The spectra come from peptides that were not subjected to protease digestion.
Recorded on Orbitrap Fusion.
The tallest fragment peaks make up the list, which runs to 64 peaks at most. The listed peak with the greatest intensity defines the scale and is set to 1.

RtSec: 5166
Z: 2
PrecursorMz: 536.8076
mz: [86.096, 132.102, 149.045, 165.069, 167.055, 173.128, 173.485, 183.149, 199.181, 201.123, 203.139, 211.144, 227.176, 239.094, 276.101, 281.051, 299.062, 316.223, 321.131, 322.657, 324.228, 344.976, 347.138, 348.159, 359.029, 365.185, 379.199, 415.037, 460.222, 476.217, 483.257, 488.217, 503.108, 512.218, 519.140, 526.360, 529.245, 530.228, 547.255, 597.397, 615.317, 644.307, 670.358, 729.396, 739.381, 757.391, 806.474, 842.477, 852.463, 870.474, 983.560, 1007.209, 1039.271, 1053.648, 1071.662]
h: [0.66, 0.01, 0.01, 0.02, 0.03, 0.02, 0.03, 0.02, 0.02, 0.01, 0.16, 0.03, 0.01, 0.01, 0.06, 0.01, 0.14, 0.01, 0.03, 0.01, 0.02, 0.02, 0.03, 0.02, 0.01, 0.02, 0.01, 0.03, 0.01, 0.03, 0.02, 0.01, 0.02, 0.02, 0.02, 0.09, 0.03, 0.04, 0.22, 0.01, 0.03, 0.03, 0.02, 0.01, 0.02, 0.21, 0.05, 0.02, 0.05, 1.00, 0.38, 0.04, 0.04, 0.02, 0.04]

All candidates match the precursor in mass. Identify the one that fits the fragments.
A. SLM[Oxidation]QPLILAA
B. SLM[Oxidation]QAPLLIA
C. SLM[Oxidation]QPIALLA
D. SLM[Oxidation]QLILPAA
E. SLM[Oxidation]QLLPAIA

B, that is, SLM[Oxidation]QAPLLIA.

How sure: 99%
Matched peaks: 86.096: imm. L/I | 173.128: a2 | 183.149: internal PL-CO | 199.181: internal LL-CO | 201.123: b2 | 203.139: y2 | 211.144: internal PL | 227.176: internal LL | 276.101: internal M[Oxidation]Q | 316.223: y3 | 324.228: internal PLL | 347.138: internal M[Oxidation]QA | 348.159: b3 | 460.222: internal LM[Oxidation]QA | 476.217: b4 | 483.257: b5-CH4SO | 526.360: y5 | 529.245: b5-H2O | 530.228: b5-NH3 | 547.255: b5 | 597.397: y6 | 644.307: b6 | 729.396: a7 | 739.381: b7-H2O | 757.391: b7 | 806.474: b8-CH4SO | 842.477: a8 | 852.463: b8-H2O | 870.474: b8 | 983.560: b9